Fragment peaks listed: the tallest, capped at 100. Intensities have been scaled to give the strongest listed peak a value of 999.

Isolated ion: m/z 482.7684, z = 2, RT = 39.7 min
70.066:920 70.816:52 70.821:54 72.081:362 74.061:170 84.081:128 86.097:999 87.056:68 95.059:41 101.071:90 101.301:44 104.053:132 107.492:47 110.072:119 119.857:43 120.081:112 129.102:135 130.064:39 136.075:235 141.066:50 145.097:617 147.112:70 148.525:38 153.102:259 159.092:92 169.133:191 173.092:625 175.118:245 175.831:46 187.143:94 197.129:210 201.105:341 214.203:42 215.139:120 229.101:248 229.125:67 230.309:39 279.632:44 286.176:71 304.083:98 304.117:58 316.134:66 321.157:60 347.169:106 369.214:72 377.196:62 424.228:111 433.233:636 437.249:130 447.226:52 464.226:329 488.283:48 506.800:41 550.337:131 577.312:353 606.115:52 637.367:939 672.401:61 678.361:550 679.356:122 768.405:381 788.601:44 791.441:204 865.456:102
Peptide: VPMSIVYR
How sure: confident
Precursor mass error: +1.1 ppm; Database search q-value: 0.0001; Measured neutral mass: 963.522 Da
Peak annotations: P immonium at 70.066 | V immonium at 72.081 | L/I immonium at 86.097 | M immonium at 104.053 | Y immonium at 136.075 | a(2) at 169.133 | y(1) at 175.118 | b(2) at 197.129 | internal PM-CO at 201.105 | internal PM at 229.101 | internal PMS at 316.134 | y(2)-NH3 at 321.157 | y(7)-H2O^2 at 424.228 | y(7)^2 at 433.233 | y(3) at 437.249 | y(4) at 550.337 | y(5) at 637.367 | y(6) at 768.405 | y(7) at 865.456

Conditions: Sampled organism(s): Maribacter sp. MAR_2009_72. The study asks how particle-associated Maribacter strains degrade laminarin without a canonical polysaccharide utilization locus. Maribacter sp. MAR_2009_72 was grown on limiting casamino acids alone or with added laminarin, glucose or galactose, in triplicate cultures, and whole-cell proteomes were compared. The sample: strain: MAR_2009_72 (DSM 29384); material: cells; medium: HaHa_100V with 0.3 g/L casamino acids; treatment: galactose; dose: 2 g/L; time: harvest at OD600 0.25. Peptides were produced with trypsin as the protease. Tandem mass spectra were obtained on Q Exactive HF by means of HCD fragmentation.